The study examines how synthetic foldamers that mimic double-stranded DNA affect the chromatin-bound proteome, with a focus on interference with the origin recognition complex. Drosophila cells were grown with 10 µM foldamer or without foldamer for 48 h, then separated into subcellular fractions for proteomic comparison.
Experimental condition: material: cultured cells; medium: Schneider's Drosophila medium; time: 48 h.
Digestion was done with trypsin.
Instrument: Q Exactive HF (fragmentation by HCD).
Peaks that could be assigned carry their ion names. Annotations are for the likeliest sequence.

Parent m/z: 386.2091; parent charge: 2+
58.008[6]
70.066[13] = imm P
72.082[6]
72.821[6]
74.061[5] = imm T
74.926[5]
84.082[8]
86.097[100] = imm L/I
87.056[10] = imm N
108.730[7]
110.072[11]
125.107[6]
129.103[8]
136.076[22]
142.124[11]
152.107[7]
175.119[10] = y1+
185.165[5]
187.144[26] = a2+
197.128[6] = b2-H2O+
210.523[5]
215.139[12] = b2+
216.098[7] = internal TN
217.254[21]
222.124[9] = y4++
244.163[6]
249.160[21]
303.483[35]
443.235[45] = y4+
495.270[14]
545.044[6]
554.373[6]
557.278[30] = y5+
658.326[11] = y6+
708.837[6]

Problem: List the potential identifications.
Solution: LTNPNGR (highly likely)

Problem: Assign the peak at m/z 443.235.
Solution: The ion at m/z 443.235 is y4+, corresponding to the last 4 residues (PNGR), charge 1+.

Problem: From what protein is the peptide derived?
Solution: Large ribosomal subunit protein eL32 (RpL32, P04359), residues 121 to 127; it is shared, with other genes numbering 1.